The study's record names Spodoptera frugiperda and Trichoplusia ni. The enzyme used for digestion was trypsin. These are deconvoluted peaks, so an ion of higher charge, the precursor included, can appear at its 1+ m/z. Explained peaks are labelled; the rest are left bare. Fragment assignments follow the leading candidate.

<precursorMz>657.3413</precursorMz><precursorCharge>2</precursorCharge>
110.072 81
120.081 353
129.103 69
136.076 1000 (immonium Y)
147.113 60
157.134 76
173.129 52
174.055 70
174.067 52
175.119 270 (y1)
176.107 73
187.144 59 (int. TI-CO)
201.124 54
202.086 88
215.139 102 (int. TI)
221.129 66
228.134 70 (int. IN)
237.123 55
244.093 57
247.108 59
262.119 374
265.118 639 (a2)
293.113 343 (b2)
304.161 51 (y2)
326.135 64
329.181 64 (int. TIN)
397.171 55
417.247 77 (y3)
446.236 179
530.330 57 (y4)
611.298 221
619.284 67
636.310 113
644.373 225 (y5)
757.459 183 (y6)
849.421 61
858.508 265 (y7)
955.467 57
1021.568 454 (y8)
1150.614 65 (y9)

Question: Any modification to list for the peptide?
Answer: None to report.

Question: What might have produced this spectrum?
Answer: YEYTINIIER (very strong, 99%)

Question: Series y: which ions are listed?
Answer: y1, y2, y3, y4, y5, y6, y7, y8 and y9.

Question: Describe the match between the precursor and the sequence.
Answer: The theoretical value, m/z 657.3404, yields a relative error of +1.3 ppm.

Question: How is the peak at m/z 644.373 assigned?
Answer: The peak at m/z 644.373 comes from y5, that is, the last 5 residues (NIIER), charge 1+.